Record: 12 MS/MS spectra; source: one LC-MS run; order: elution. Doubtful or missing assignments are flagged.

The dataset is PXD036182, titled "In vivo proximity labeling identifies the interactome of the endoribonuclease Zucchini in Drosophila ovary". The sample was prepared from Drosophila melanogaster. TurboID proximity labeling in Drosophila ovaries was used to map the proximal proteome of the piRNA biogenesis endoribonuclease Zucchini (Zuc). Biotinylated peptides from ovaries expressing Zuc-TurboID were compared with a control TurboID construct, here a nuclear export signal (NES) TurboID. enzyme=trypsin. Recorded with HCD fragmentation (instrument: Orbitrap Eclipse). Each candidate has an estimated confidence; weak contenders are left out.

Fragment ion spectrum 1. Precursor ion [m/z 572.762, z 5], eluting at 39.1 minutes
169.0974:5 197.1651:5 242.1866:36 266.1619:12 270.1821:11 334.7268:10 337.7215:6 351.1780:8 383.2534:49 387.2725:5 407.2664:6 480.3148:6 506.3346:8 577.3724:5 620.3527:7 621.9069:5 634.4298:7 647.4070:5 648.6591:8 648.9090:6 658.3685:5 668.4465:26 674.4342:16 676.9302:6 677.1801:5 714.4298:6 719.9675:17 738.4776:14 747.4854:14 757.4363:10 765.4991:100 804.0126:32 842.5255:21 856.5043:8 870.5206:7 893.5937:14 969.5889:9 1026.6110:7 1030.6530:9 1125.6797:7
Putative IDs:
#1 [Carbamidomethyl]-VLVNHPPLVVKPAPVVLHKPPAIVLR | very low, 35%
Labelled peaks: internal PA 169.10, a2 242.19, internal HK 266.16, b2 270.18, y6^2+ 334.73, internal VNH 351.18, y7^2+ 383.25, y3 387.27, internal PPLV 407.27, y13^3+ 480.31, internal PPLVV 506.33, internal PAPVVL 577.37, b5 620.35, y11^2+ 621.91, internal PPLVVK 634.43, y6 668.45, internal PVVLHK 674.43, y13^2+ 719.97, y21^3+ 747.49, y7 765.50, y15^2+ 804.01, y8 893.59, b9 1026.61, y9 1030.65, b10 1125.68

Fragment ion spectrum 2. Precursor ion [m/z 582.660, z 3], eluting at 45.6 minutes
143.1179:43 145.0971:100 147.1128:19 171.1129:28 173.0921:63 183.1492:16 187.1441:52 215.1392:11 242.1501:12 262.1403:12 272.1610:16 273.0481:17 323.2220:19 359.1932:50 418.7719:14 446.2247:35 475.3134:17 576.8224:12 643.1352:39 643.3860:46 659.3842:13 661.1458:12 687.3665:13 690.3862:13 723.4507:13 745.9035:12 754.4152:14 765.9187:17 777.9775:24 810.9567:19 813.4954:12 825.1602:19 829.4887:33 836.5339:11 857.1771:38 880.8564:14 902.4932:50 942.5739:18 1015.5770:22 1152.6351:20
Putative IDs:
#1 TIEC[Carbamidomethyl]VSLIGLAVGREK as its M+1 isotope | high, 85%
Formula: C75H133N21O24S
Calculated mass: 1743.9553 Da
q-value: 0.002
Order not shown by the fragments: T1-I2, E3-L7, G9-L10, A11-E15
Labelled peaks: y1 147.11, a2 187.14, b2 215.14, y6 659.38, y14^2+ 765.92, y8 829.49, y9 942.57

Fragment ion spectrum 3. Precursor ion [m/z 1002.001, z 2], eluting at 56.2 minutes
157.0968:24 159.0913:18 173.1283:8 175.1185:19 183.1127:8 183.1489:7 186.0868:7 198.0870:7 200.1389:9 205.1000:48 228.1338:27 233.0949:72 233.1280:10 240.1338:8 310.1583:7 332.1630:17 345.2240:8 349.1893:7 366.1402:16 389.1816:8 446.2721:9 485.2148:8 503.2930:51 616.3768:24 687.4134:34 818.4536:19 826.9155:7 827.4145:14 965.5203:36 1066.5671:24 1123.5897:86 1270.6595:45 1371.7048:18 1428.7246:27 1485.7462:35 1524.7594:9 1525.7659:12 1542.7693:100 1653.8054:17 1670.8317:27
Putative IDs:
#1 TMVQGGGTFGTFMAIGTGIR as its M+1 isotope | very high, 99%
Formula: C87H140N24O26S2
Calculated mass: 2000.9812 Da
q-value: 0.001
Order not shown by the fragments: T1-M2, G18-I19
Labelled peaks: y1 175.12, internal QG 186.09, internal VQ-CO 200.14, a2 205.10, internal VQ 228.13, b2 233.09, b3 332.16, y3 345.22, y4 446.27, y5 503.29, y6 616.38, y7 687.41, y8 818.45, y17-H2O^2+ 826.92, y17-H2O^2+ isotope 827.41, y9 965.52, y10 1066.57, y11 1123.59, y12 1270.66, y13 1371.70, y14 1428.72, y15 1485.75, y16-H2O 1524.76, y16-H2O isotope 1525.77, y16 1542.77, y17-NH3 1653.81, y17 1670.83

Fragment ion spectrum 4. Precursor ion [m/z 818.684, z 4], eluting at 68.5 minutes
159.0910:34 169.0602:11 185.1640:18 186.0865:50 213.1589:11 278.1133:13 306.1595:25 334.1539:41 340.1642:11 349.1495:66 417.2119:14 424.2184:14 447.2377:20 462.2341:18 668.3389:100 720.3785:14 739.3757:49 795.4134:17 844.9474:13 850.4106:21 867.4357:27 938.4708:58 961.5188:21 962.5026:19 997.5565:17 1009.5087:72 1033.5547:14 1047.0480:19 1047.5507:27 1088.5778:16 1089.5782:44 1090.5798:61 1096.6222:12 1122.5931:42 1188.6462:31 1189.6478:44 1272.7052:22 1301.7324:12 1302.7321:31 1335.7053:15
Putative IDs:
#1 ANYIVGGLRAGTVWVNTYNVLAAQAPFGGYK as its M+1 isotope | high, 90%
Formula: C152H228N40O41
Calculated mass: 3269.6986 Da
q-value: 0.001
Order not shown by the fragments: A1-N2, V5-V13, W14-Y18, N19-V20, P26-F27, G28-K31
Labelled peaks: imm. W 159.09, b2-NH3 169.06, internal IV-CO 185.16, b2 186.09, internal IV 213.16, internal NY 278.11, b3 349.15, y4 424.22, b4 462.23, y6 668.34, y7 739.38, y8-NH3 850.41, y8 867.44, y9 938.47, b10-H2O 997.56, y10 1009.51, y11 1122.59, b13 1272.71, y13 1335.71

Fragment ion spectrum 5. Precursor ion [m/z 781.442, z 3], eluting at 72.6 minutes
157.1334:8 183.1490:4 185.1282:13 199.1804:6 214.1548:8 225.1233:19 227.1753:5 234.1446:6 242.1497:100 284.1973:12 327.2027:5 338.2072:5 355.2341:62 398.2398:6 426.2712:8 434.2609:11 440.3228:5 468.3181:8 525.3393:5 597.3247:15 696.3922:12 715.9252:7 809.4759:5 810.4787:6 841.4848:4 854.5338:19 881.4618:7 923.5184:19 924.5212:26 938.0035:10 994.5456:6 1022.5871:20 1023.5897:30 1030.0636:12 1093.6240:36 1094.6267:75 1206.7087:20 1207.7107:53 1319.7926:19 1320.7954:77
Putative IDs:
#1 ALVAIITNPVNTC[Carbamidomethyl]VPIAAEILK and a sodium ion in place of a proton (+21.982 Da), position not fixed by the fragments | low, 40%
Labelled peaks: a2 157.13, b2 185.13, b3 284.20, b4 355.23, a5 440.32, b5 468.32, y16^2+ 881.46, y17^2+ 938.00, y18^2+ 994.55, y19^2+ 1030.06, b12 1207.71

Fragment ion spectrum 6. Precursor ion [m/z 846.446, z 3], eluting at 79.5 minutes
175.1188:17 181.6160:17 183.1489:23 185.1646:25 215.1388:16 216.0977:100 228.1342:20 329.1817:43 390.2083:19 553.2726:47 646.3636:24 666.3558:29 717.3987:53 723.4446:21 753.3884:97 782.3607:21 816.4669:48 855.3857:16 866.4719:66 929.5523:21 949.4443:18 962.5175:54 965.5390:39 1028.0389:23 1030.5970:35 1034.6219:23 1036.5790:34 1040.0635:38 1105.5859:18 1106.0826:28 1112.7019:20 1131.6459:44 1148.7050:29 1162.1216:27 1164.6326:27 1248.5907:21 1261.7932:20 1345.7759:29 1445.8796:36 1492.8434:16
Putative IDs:
#1 NTGPLMGMATAFTLTTLVATNARGK | high, 90%
Formula: C109H185N31O34S2
Calculated mass: 2536.3142 Da
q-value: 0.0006
Order not shown by the fragments: N1-T2, G3-L5, G7-A11, T13-L14, T20-K25
Labelled peaks: b2 216.10, y6 646.36, y7 717.40, y8 816.47, b9-H2O 855.39, y9 929.55, y19^2+ 962.52, y20^2+ 1028.04, y10 1030.60, y11 1131.65, y13 1345.78, y14 1492.84

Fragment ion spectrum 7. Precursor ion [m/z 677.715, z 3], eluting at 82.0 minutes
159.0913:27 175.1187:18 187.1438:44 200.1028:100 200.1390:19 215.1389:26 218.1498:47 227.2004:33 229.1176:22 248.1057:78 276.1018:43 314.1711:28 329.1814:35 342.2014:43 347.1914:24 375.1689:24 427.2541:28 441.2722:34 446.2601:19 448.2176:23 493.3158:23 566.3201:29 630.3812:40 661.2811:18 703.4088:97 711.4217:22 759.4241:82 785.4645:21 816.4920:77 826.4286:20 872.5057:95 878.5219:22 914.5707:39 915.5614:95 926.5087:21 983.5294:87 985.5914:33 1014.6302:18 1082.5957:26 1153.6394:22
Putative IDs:
#1 [Carbamidomethyl]-SMVKKWQTLIEAIVEAK | low, 60%
#2 SM[Carbamidomethyl]VKKWQTLIEAIVEAK | very low, 10%
The site of the modification is ambiguous.
Labelled peaks (best match): imm. W 159.09, y2-H2O 200.14, y2 218.15, a2 248.11, b2 276.10, internal IEA 314.17, y3-H2O 329.18, internal IVE 342.20, y3 347.19, b3 375.17, internal LIEA 427.25, y4 446.26, y6 630.38, y7 759.42, y8 872.51, y15^2+ 878.52, y9 985.59

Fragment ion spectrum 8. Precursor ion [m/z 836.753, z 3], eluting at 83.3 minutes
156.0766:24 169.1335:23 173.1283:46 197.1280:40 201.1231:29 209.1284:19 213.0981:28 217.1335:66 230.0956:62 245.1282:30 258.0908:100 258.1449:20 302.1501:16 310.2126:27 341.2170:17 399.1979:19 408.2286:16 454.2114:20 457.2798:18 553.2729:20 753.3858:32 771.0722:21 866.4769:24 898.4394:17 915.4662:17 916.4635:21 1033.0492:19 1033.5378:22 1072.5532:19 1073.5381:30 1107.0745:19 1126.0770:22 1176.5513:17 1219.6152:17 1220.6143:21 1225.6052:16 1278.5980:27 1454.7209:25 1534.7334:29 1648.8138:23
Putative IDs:
#1 PC[Carbamidomethyl]PVLFFLSGLTC[Carbamidomethyl]THENFIQK | high, 90%
Formula: C115H174N28O31S2
Calculated mass: 2507.2341 Da
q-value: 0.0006
Order not shown by the fragments: P1-C2, P3-V4, L5-L8, S9-T12, C13-T14, H15-K21
Labelled peaks: a2 230.10, b2 258.09, y2-NH3 258.14, internal PVL 310.21, internal LFF 408.23, b4 454.21, internal PVLF 457.28, y7-NH3 898.44, y7 915.47, y19^2+ 1126.08, y9 1176.55, y13 1534.73

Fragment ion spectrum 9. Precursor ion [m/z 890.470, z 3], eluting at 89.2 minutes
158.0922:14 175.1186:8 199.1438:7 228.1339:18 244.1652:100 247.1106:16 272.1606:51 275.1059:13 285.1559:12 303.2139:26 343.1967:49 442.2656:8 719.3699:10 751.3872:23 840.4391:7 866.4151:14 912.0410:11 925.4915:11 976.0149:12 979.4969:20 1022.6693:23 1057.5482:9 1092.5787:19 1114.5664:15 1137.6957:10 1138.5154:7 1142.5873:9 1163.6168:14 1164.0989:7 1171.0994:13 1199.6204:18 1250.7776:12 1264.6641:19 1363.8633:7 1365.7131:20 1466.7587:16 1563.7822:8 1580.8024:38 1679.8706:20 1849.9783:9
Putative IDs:
#1 [Carbamidomethyl]-TIAVNYTGLVNTTTAILDFWDKR | moderate, 70%
Labelled peaks: y1-NH3 158.09, y1 175.12, a2 244.17, b2 272.16, internal AVN 285.16, y2 303.21, b3 343.20, b4 442.27, b6 719.37, y5 751.39, y14^2+ 840.44, y6 866.42, y16^2+ 925.49, y17^2+ 976.01, y7 979.50, y18^2+ 1057.55, y8 1092.58, y19^2+ 1114.57, y9 1163.62, y20^2+ 1164.10, y21^2+ 1199.62, y10 1264.66, y11 1365.71, y12 1466.76, y13-NH3 1563.78, y13 1580.80, y14 1679.87, y16 1849.98

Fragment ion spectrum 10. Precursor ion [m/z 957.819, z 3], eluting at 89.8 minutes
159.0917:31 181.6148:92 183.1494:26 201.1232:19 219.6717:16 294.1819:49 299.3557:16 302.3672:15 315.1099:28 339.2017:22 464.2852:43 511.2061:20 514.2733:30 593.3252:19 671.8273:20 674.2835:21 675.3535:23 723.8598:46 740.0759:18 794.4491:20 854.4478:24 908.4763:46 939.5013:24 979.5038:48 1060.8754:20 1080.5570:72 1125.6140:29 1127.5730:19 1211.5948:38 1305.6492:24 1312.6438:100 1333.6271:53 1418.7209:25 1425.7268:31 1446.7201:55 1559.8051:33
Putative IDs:
#1 AATNRPQLSSC[Carbamidomethyl]FLLTMTADSIEGIFK | high, 90%
Formula: C125H203N33O40S2
Calculated mass: 2870.4307 Da
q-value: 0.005
Order not shown by the fragments: A1-R5, P6-S9, S10-F12, D19-I21, G23-I24, F25-K26
Labelled peaks: internal LS 201.12, y2 294.18, internal PQL 339.20, y4 464.29, b5 514.27, y5 593.33, b13^2+ 723.86, y8 908.48, b9 939.50, y9 979.50, y10 1080.56, y11 1211.59, y23-H2O^2+ 1305.65, y12 1312.64, b12 1333.63, a13 1418.72, y13 1425.73, b13 1446.72, b14 1559.81

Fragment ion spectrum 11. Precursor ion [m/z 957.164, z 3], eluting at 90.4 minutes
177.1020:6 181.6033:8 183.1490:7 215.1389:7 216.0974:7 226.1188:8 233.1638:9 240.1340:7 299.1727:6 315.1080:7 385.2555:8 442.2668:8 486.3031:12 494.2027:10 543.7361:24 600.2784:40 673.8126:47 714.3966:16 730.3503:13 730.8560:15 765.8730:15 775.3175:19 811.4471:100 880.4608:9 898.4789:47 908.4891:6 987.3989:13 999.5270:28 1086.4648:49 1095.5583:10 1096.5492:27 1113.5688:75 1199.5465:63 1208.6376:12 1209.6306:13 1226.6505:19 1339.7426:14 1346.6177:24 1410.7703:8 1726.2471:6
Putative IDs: no peptide assigned

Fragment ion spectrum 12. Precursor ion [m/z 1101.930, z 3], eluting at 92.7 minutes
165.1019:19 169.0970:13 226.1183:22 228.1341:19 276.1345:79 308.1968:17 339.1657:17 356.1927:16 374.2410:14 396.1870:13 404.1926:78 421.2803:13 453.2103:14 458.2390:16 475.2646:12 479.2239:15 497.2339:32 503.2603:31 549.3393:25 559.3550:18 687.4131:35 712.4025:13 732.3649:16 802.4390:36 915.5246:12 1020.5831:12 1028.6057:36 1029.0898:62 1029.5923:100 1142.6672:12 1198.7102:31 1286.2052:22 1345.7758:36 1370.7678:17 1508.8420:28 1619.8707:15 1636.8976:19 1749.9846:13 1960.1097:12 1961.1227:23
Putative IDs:
#1 FQQVQTPAGSTTPPLLQYFGILLDQGKLNK as its M+1 isotope | very high, 99%
Formula: C152H240N38O44
Calculated mass: 3301.7711 Da
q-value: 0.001
Order not shown by the fragments: F1-Q2, Q5-T6, P7-T12, P14-L15, G20-I21, G26-K27, L28-K30
Labelled peaks: internal PA 169.10, internal PAG 226.12, internal QV 228.13, b2 276.13, internal PPL 308.20, internal QQV 356.19, y3 374.24, b3 404.19, internal PPLL 421.28, a4 475.26, b4 503.26, internal PPLLQ 549.34, y5 559.36, y6 687.41, internal PPLLQY 712.40, b6 732.36, y7 802.44, y8 915.52, y18-NH3^2+ 1020.58, y9 1028.61, y18^2+ 1029.09, y18^2+ isotope 1029.59, y11 1198.71, y24^2+ 1286.21, y12 1345.78, y13 1508.84, y14-NH3 1619.87, y14 1636.90, y15 1749.98, y17 1960.11, y17 isotope 1961.12